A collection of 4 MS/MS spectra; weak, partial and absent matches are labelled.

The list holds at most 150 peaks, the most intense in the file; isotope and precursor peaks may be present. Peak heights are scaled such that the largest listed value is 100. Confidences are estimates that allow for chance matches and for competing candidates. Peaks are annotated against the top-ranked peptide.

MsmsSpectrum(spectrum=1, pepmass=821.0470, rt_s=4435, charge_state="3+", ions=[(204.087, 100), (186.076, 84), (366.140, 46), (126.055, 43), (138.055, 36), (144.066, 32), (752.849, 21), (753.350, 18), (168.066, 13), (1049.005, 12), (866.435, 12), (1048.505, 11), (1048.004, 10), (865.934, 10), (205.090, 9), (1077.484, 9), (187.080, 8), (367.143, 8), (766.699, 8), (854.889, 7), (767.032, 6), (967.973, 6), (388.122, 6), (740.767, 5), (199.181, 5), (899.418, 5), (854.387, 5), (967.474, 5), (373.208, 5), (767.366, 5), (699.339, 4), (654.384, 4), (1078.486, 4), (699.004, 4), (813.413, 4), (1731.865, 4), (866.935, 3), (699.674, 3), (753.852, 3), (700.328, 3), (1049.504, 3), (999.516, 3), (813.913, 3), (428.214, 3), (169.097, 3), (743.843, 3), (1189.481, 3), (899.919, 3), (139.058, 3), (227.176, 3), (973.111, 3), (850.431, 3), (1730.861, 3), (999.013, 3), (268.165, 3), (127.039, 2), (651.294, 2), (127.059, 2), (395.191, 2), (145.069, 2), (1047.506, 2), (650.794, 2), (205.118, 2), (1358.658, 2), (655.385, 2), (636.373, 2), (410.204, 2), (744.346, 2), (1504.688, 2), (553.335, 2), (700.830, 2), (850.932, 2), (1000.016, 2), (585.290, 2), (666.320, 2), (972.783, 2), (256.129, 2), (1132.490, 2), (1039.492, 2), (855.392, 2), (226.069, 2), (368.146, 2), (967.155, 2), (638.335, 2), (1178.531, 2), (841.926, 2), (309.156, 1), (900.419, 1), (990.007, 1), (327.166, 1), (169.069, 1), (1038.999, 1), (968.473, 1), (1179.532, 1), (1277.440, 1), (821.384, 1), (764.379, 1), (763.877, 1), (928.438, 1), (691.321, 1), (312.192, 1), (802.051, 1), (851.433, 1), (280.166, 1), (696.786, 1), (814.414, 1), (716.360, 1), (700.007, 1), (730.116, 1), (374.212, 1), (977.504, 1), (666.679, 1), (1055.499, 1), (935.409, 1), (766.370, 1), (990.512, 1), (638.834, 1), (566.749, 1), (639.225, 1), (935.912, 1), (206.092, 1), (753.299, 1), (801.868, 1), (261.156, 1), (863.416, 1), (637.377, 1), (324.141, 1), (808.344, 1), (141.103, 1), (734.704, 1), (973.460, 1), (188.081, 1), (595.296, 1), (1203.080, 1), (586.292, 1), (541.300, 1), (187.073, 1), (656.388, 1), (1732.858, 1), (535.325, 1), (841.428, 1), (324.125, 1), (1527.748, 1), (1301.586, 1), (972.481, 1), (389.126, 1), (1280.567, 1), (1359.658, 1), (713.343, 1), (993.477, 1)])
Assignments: none made
Sequences that fit: no reliable match

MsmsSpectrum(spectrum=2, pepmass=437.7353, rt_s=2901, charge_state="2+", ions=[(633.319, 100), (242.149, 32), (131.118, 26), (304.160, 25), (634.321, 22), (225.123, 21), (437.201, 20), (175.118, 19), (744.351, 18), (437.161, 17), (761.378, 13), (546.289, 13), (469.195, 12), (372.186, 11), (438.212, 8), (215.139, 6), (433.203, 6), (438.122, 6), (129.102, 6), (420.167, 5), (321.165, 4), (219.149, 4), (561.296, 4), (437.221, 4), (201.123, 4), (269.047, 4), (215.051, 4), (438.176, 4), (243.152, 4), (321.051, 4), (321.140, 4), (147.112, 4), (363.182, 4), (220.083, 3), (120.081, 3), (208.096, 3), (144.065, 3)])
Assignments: 175.118 is y1, 201.123 is int. SI, 225.123 is b2-NH3, 242.149 is b2, 243.152 is b2 13C, 304.160 is y2, 372.186 is y6-H2O^2, 433.203 is y3, 546.289 is y4, 633.319 is y5, 634.321 is y5 13C, 744.351 is y6-NH3, 761.378 is y6
Sequences that fit: {"LQSIEER": "secure"}
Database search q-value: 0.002 | Organism: Homo sapiens

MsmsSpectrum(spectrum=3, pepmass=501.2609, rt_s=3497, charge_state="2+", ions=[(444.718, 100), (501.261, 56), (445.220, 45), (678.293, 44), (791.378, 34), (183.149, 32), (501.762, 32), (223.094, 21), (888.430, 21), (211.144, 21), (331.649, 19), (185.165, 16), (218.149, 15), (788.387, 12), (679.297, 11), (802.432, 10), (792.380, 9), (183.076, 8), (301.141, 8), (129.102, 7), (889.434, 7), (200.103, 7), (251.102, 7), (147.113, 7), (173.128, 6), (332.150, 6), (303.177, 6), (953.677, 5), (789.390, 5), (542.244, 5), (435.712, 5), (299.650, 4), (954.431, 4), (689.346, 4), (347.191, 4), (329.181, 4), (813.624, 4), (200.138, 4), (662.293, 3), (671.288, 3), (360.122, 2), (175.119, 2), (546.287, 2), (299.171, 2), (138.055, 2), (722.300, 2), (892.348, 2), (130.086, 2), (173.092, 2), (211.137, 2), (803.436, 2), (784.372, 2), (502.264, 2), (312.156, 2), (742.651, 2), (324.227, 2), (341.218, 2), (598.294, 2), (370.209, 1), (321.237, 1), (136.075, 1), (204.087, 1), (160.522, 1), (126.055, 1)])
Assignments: 129.102 is y1-H2O, 130.086 is y1-NH3, 147.113 is y1, 183.149 is a2, 200.138 is y2-H2O, 211.144 is b2, 218.149 is y2, 324.227 is b3, 329.181 is y3-H2O, 347.191 is y3, 435.712 is y8-H2O^2, 444.718 is y8^2, 445.220 is y8^2 13C, 501.261 is precursor^2, 501.762 is precursor^2 13C, 502.264 is precursor^2 13C2, 542.244 is int. PLSED, 671.288 is int. PLSEDE, 678.293 is y6, 679.297 is y6 13C, 784.372 is b7, 791.378 is y7, 792.380 is y7 13C, 888.430 is y8, 889.434 is y8 13C
Sequences that fit: {"IPLSEDEAK": "secure"}
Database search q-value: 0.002 | Organism: Homo sapiens

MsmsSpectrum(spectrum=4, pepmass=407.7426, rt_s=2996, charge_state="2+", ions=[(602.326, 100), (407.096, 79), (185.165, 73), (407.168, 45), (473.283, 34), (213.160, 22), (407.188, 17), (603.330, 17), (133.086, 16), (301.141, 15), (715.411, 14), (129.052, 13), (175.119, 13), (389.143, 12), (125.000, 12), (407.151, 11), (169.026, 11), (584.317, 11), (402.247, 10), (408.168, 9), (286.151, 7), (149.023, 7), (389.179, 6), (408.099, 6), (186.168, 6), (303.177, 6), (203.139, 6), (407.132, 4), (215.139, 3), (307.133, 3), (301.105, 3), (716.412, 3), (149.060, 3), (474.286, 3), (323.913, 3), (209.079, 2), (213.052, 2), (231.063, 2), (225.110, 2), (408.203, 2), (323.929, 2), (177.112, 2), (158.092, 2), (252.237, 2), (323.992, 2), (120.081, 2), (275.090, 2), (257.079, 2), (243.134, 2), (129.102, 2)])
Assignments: 158.092 is y1-NH3, 175.119 is y1, 185.165 is a2, 186.168 is a2 13C, 213.160 is b2, 215.139 is int. LE-CO, 243.134 is int. LE, 286.151 is y2-NH3, 303.177 is y2, 402.247 is y3, 473.283 is y4, 474.286 is y4 13C, 584.317 is y5-H2O, 602.326 is y5, 603.330 is y5 13C, 715.411 is y6, 716.412 is y6 13C
Sequences that fit: {"VLEAVQR": "secure"}
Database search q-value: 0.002 | Organism: Homo sapiens

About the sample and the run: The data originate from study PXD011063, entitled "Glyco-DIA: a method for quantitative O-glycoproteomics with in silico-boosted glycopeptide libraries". The biological source of the sample is Homo sapiens. Method development for quantitative O-glycoproteomics using data-independent acquisition with a spectral library of core1 O-glycopeptides built from cell lines and human serum. Sample conditions: material: serum; depletion: top 12 abundant proteins depleted; extract: Jacalin lectin enrichment (T/Tn glycopeptides), high-pH fractionated. The peptides come from proteins digested with trypsin. MS2 spectra: HCD, acquired on Orbitrap Fusion.